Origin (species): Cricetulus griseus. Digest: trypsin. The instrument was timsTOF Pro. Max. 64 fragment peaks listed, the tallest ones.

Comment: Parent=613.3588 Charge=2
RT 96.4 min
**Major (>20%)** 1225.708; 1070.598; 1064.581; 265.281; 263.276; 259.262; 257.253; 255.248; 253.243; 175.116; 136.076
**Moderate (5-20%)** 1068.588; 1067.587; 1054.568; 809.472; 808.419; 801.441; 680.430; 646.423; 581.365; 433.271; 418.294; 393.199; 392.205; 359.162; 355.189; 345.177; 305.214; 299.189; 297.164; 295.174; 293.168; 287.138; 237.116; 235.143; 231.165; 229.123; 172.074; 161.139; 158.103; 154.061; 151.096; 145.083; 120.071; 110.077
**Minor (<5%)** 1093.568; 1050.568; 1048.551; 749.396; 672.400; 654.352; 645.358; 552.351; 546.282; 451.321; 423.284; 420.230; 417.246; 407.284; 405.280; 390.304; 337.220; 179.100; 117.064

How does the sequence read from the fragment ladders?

The precursor's neutral mass is 1224.703 Da, given m/z 613.3588 and charge 2+.

In the y series, reading runs from the C-terminus and begins at water plus a proton (19.018):
y1 175.116: +156.098 = R
y3 417.246: +242.130 = a gap that may be E + L/I (this step gives no order)
y4 546.282: +129.036 = E
y5 645.358: +99.076 = V
y6 808.419: +163.061 = Y
MH+ - last y ion: 417.29 = L/I with the terminal +304.21

b ions: N-terminus first, starting mass one proton (1.007):
b1 418.294: +417.287 = L/I with the terminal +304.21
b2 581.365: +163.071 = Y
b3 680.430: +99.065 = V
b4 809.472: +129.042 = E
The whole peptide (MH+ - H2O) lies 398.23 above the last b ion, matching residues left unassigned

These steps get as far as [TMTpro]-LYVE(242.130 Da)R, leaving the gaps open. I and L are not distinguished.

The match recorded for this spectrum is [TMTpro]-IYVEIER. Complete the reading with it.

IE weighs 242.127, for the gap of 242.130.
Its calculated mass is 1224.704 Da, and the precursor gives 1224.703.

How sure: good
Marked peaks:
mz,ion
136.08,Imm-Y
175.12,y1
287.14,y2-NH3
305.21,cleaved tag
390.30,a1
417.25,y3
418.29,b1
546.28,y4
581.37,b2
645.36,y5
680.43,b3
808.42,y6
809.47,b4
1225.71,precursor